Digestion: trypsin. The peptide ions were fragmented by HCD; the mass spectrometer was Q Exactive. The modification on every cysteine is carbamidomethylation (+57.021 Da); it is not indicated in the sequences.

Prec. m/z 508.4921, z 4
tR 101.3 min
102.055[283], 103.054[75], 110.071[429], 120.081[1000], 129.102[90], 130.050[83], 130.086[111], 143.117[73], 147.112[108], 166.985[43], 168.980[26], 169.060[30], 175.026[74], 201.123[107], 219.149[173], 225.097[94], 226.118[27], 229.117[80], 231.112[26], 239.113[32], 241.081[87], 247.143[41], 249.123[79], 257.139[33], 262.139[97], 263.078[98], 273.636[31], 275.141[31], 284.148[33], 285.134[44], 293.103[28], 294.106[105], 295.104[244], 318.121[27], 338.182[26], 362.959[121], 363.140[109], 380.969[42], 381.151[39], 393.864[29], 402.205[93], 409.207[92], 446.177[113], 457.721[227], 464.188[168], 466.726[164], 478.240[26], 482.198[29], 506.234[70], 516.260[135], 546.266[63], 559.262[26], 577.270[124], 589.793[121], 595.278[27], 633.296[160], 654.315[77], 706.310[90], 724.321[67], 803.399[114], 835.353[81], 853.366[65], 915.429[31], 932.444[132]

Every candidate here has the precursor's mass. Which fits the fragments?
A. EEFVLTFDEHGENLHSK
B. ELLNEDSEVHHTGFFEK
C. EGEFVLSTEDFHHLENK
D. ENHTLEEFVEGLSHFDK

Answer: D
Count the b and y ions that match: 2 for A, 1 for B, 1 for C and 18 for D.

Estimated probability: 99%
Annotated peaks: a1 (102.055); imm H (110.071); imm F (120.081); y1-H2O (129.102); y1-NH3 (130.086); y1 (147.112); int(LS) (201.123); int(FV-CO) (219.149); int(SH) (225.097); int(VE) (229.117); int(HT) (239.113); int(FV) (247.143); int(HF-CO) (257.139); y2 (262.139); y4++ (273.636); int(HF) (285.134); int(LSH) (338.182); b3-H2O (363.140); b3 (381.151); y7++ (402.205); y3 (409.207); y8-H2O++ (457.721); b4-H2O (464.188); y8++ (466.726); b4 (482.198); y9++ (516.260); y4 (546.266); b5-H2O (577.270); y10++ (589.793); b5 (595.278); y5 (633.296); y11++ (654.315); b6-H2O (706.310); b6 (724.321); y7 (803.399); b7-H2O (835.353); b7 (853.366); y8 (932.444)